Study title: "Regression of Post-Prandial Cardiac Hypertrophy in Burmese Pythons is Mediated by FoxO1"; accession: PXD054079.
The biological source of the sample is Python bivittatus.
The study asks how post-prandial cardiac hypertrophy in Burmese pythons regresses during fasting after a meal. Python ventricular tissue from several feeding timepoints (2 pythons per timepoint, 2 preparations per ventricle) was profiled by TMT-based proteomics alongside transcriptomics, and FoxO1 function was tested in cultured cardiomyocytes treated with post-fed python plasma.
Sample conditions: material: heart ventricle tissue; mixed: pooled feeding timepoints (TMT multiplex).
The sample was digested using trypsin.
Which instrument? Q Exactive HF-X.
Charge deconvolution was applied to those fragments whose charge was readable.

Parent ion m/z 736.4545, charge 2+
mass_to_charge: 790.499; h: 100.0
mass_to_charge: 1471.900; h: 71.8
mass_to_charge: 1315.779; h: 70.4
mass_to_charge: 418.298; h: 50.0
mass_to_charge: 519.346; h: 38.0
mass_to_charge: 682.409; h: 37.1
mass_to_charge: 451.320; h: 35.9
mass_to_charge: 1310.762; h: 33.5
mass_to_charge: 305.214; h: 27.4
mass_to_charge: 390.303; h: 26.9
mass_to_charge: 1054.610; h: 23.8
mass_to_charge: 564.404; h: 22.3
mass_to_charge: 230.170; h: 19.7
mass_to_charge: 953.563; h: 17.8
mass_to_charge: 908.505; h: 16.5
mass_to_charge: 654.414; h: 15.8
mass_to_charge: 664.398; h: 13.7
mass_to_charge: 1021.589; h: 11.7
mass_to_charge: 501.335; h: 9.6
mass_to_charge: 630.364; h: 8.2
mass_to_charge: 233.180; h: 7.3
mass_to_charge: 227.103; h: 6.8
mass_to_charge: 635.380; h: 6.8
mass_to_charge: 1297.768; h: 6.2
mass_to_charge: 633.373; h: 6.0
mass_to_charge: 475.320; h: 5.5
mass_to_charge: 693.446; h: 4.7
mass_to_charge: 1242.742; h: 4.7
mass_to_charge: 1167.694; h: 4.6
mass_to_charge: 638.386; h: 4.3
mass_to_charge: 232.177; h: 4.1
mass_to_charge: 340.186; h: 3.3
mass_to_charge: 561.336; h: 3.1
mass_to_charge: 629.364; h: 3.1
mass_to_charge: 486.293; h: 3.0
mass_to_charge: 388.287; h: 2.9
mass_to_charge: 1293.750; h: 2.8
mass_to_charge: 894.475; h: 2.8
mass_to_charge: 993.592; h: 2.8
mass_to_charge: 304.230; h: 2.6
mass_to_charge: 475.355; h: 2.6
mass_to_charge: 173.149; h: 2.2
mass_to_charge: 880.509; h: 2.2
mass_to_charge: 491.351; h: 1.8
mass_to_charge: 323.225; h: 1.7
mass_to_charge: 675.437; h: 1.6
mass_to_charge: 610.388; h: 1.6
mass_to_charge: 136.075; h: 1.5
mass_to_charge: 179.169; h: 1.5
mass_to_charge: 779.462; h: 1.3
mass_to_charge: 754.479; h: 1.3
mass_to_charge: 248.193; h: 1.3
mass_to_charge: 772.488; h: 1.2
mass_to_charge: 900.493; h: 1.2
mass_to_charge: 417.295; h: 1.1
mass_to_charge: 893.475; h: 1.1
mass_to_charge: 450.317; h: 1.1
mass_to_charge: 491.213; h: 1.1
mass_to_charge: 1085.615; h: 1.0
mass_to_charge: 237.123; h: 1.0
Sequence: [TMTpro]-ITYPEIK[TMTpro] (99%)
Mods: a TMTpro tag on the N-terminus and a TMTpro tag on K7; Calculated monoisotopic mass: 1470.8943 Da; Protein: Titin (TTN, A0A9F5I8Y1); Position in protein: 32162-32168; Protein's organism: Python bivittatus; Order taken from the database: none
Ion assignments: 136.075: immonium Y | 227.103: int PE | 305.214: tag ion | 340.186: int PEI | 390.303: a1 | 418.298: b1 | 451.320: y1 | 491.213: int TYPE | 491.351: a2 | 501.335: b2-18 | 519.346: b2 | 564.404: y2 | 654.414: a3 | 664.398: b3-18 | 675.437: y3-18 | 682.409: b3 | 693.446: y3 | 772.488: y4-18 | 779.462: b4 | 790.499: y4 | 880.509: a5 | 908.505: b5 | 953.563: y5 | 993.592: a6 | 1021.589: b6 | 1054.610: y6 | 1471.900: parent